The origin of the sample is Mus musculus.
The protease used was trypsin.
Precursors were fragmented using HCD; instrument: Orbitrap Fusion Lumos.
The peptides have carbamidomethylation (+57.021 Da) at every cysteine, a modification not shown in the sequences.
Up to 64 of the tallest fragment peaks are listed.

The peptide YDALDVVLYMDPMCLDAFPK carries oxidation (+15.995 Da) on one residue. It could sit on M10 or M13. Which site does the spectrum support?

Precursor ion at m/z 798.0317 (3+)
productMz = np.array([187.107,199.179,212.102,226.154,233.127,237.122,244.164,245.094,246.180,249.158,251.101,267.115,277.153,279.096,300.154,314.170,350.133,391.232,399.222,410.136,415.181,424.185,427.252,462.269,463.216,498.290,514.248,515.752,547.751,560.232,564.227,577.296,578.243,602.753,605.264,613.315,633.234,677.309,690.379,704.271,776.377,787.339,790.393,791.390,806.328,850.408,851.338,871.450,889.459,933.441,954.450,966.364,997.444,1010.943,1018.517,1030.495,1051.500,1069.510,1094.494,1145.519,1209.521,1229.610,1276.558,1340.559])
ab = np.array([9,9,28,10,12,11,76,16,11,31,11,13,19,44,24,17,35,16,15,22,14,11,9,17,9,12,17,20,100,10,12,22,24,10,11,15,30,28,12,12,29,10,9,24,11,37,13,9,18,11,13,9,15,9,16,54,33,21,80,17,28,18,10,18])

When tested against y9^2+ at 547.751, y9 at 1094.494 and y10 at 1209.521, the placement at M13 holds and the placement at M10 does not. The modification lies on M13, hence YDALDVVLYMDPM[+15.9949]CLDAFPK.

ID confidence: 98%
Fragment annotation: {"y2-H2O": 226.154, "y2": 244.164, "int PM[+15.9949]": 245.094, "int LY-CO": 249.158, "a2": 251.101, "int LY": 277.153, "b2": 279.096, "int DAL": 300.154, "int DVV": 314.170, "b3": 350.133, "y3": 391.232, "int ALDV": 399.222, "int YMD": 410.136, "int DALD": 415.181, "int LDVV": 427.252, "y4": 462.269, "b4": 463.216, "y9-CH4SO^2+": 515.752, "y9^2+": 547.751, "b5-H2O": 560.232, "y5": 577.296, "b5": 578.243, "y10^2+": 605.264, "int PM[+15.9949]CLD": 633.234, "b6": 677.309, "y6": 690.379, "int PM[+15.9949]CLDA": 704.271, "b7": 776.377, "y7": 850.408, "b8-H2O": 871.450, "b8": 889.459, "y8-CH4SO": 933.441, "y8": 997.444, "y9-CH4SO": 1030.495, "y9": 1094.494, "y10-CH4SO": 1145.519, "y10": 1209.521, "y11-CH4SO": 1276.558, "y11": 1340.559}